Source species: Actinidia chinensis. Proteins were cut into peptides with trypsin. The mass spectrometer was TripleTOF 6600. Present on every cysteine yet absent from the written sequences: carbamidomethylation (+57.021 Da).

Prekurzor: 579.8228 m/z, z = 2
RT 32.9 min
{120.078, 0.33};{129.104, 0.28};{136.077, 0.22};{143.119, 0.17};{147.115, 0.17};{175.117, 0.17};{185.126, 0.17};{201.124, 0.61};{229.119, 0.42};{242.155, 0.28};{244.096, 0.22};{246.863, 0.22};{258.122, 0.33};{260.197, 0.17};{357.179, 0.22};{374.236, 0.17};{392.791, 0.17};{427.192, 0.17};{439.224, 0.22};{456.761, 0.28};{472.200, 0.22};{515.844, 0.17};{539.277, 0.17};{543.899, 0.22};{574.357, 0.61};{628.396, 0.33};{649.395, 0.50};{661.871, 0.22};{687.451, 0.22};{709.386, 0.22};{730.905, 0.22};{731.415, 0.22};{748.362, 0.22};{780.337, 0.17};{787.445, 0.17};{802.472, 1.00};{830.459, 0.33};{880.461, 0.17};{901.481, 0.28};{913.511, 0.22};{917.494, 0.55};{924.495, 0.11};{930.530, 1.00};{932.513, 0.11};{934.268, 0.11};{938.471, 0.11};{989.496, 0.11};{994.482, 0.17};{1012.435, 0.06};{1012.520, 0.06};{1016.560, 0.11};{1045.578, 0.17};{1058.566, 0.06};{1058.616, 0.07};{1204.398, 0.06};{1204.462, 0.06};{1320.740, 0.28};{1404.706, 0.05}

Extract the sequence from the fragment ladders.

With m/z 579.8228 and charge 2+, the precursor has a neutral mass of 1157.631 Da.

Start at 19.018 (water plus a proton) and follow the y series from the C-terminus:
y1 147.115: +128.097 = K
y2 260.197: +113.082 = L/I
y3 374.236: +114.039 = N
y5 574.357: +200.121 = a gap that may be L/I + S, or T + V (this step gives no order)
y6 687.451: +113.094 = L/I
y7 802.472: +115.021 = D
y8 930.530: +128.058 = Q
Step from the final y ion to the whole peptide (MH+): 228.11 = a gap that may be D + L/I, or E + V, or M + P (this step gives no order)

b series (read from the N-terminus; start 1.007, a proton):
b2 229.119: +228.112 = a gap that may be D + L/I, or E + V, or M + P (this step gives no order)
b3 357.179: +128.060 = Q
b4 472.200: +115.021 = D
b? 1012.520: +540.320 = an unresolved gap
Subtract the last b ion from the whole peptide (MH+, less water): 128.11 = K

So far the sequence reads [228.112 Da]QDL[200.121 Da]NLK, with masses in place of the unread parts. Each L may be isoleucine.

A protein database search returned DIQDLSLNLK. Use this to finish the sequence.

Gap 228.112 -> DI (228.111)
Gap 200.121 -> SL (200.116)
The peptide's calculated mass is 1157.629 Da.

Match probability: 0.99
Identified fragments: 147.12 y1; 260.20 y2; 374.24 y3; 574.36 y5; 687.45 y6; 802.47 y7; 930.53 y8; 229.12 b2; 357.18 b3; 472.20 b4; 1012.52 b9; 129.10 y1-H2O; 913.51 y8-NH3; 456.76 y8-H2O++; 201.12 a2